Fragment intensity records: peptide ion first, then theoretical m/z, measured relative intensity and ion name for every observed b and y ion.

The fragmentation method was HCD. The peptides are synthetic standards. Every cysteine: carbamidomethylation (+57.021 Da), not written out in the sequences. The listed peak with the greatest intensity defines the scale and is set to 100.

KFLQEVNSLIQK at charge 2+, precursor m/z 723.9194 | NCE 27
147.113 31 y1; 275.171 54 y2; 276.171 23 b2; 388.255 23 y3; 389.255 23 b3; 586.338 8 y10(2+); 646.356 8 b5; 702.414 23 y6; 745.424 15 b6; 801.483 38 y7;
859.467 8 b7; 930.525 46 y8; 946.499 15 b8; 1058.584 54 y9; 1059.583 69 b9; 1171.668 77 y10; 1172.667 100 b10; 1300.726 31 b11; 1318.737 54 y11

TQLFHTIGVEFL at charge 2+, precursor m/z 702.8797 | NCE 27
132.102 21 y1; 230.114 25 b2; 279.170 71 y2; 343.198 5 b3; 408.213 8 y3; 449.743 4 b8(2+); 490.266 3 b4; 499.277 13 b9(2+); 563.798 32 b10(2+); 564.303 15 y5;
627.325 7 b5; 637.332 10 b11(2+); 677.387 1 y6; 728.373 12 b6; 841.457 20 b7; 898.478 26 b8; 915.493 3 y8; 997.547 52 b9; 1062.562 4 y9; 1126.589 100 b10;
1175.646 11 y10; 1273.658 10 b11

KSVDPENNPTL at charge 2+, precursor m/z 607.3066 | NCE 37
132.102 13 y1; 216.134 7 b2; 233.150 27 y2; 315.203 13 b3; 328.666 3 b6(2+); 330.202 60 y3; 430.230 98 b4; 442.709 14 b8(2+); 444.245 5 y4; 491.235 2 b9(2+);
527.282 6 b5; 656.325 32 b6; 770.368 50 b7; 784.384 5 y7; 884.411 100 b8; 1082.511 3 b10

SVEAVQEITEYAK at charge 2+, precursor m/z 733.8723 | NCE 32
147.113 10 y1; 187.108 100 b2; 218.150 16 y2; 316.150 68 b3; 381.213 33 y3; 387.187 66 b4; 427.219 1 y7(2+); 486.256 8 b5; 491.248 2 y8(2+); 510.256 21 y4;
540.782 2 y9(2+); 611.304 48 y5; 614.314 1 b6; 724.388 32 y6; 743.357 3 b7; 853.430 43 y7; 981.489 65 y8; 1080.557 36 y9; 1151.594 29 y10; 1280.637 26 y11

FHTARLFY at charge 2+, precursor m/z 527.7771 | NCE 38
182.081 37 y1; 285.135 56 b2; 307.164 5 b5(2+); 329.150 5 y2; 363.706 9 b6(2+); 386.182 3 b3; 437.240 4 b7(2+); 454.243 14 y7(2+); 598.335 3 y4; 613.320 3 b5;
669.372 24 y5; 726.405 10 b6; 770.420 100 y6; 873.473 2 b7; 907.478 6 y7

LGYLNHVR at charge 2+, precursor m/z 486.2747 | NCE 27
171.113 15 b2; 175.119 17 y1; 263.148 4 y4(2+); 274.187 14 y2; 319.690 15 y5(2+); 334.176 34 b3; 401.222 71 y6(2+); 411.246 21 y3; 429.733 100 y7(2+); 447.260 2 b4;
525.289 69 y4; 561.303 2 b5; 638.373 60 y5; 698.362 5 b6; 797.430 5 b7; 801.437 30 y6; 858.458 55 y7

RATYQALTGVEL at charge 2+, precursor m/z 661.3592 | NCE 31
132.102 29 y1; 261.145 23 y2; 346.180 23 b6(2+); 402.722 17 b7(2+); 453.246 13 b8(2+); 481.756 8 b9(2+); 518.282 11 y5; 620.315 15 b5; 691.352 51 b6; 804.436 58 b7;
905.484 36 b8; 962.505 100 b9; 1061.574 68 b10; 1190.616 23 b11

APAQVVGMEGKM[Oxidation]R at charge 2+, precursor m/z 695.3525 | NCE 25
368.193 50 b4; 467.261 50 b5; 566.330 50 b6; 611.308 25 y11(2+); 659.834 75 y12(2+); 824.375 100 y7; 923.444 100 y8; 1022.512 50 y9